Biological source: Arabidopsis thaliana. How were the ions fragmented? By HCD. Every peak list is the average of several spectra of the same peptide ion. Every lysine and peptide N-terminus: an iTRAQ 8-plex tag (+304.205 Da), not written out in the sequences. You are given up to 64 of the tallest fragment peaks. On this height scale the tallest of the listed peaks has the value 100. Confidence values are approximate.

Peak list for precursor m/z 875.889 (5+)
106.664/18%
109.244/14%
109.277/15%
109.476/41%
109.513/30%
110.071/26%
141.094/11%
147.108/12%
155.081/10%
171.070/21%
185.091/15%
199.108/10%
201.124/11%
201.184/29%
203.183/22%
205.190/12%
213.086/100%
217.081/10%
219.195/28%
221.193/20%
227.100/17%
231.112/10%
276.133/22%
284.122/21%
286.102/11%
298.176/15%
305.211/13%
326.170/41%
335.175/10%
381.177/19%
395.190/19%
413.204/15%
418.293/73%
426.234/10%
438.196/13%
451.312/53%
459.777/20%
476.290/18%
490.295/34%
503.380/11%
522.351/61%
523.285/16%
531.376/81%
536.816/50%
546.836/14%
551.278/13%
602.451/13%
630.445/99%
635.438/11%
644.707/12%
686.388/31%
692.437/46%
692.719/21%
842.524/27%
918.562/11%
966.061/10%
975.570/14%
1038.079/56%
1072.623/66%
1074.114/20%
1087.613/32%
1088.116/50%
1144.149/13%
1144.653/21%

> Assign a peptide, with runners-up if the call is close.
LLVPDHIPRPPYVESGVLPDISSEFQIPGPEGIAK, 0.99

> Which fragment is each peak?
- 110.071: Imm-H
- 155.081: int(PG)
- 185.091: int(PD-CO)
- 199.108: int(PE-CO)
- 201.124: int(IS)
- 213.086: int(PD)
- 217.081: int(ES)
- 227.100: int(PE)
- 276.133: int(FQ)
- 284.122: int(GPE)
- 305.211: intact tag
- 326.170: int(LPD)
- 381.177: int(PGPE)
- 413.204: int(PDIS)
- 418.293: b1
- 438.196: int(PGPEG)
- 451.312: y1
- 459.777: y6++
- 490.295: b6++
- 503.380: a2
- 522.351: y2
- 531.376: b2
- 536.816: y8++
- 546.836: b7++
- 551.278: int(PGPEGI)
- 602.451: a3
- 630.445: b3
- 635.438: y3
- 842.524: b5
- 918.562: y6
- 966.061: b14++
- 975.570: y7
- 1038.079: b16++
- 1072.623: y8
- 1087.613: b17++
- 1088.116: b17++ 13C
- 1144.149: b18++
- 1144.653: b18++ 13C

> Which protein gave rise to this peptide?
Methionine aminopeptidase 1B, chloroplastic (MAP1B, Q9FV52), residues 100 to 134.